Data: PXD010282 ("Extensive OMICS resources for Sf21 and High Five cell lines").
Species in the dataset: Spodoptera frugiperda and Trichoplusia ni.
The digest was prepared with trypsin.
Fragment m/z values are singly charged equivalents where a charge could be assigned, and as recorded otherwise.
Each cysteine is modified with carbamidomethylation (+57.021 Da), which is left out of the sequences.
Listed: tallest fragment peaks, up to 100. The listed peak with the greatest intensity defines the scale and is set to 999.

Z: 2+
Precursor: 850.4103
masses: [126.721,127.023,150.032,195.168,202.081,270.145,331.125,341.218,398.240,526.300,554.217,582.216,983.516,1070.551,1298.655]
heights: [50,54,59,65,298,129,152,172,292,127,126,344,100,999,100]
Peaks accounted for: 341.218 = y3; 398.240 = y4; 526.300 = y6; 983.516 = y10; 1070.551 = y11; 1298.655 = y13; 202.081 = b2; 331.125 = b3
Peptide call: SNEADISTENLGAGPPK (prob. 99%)
PTMs: none; Formula: C70H114N20O29; Precursor error: -0.0 ppm; Explained intensity: 73%; Protein's organism: Trichoplusia ni; Order not fixed by the main ion series: S1-N2, D5-I6, T8-L11, G12-A13, P15-K17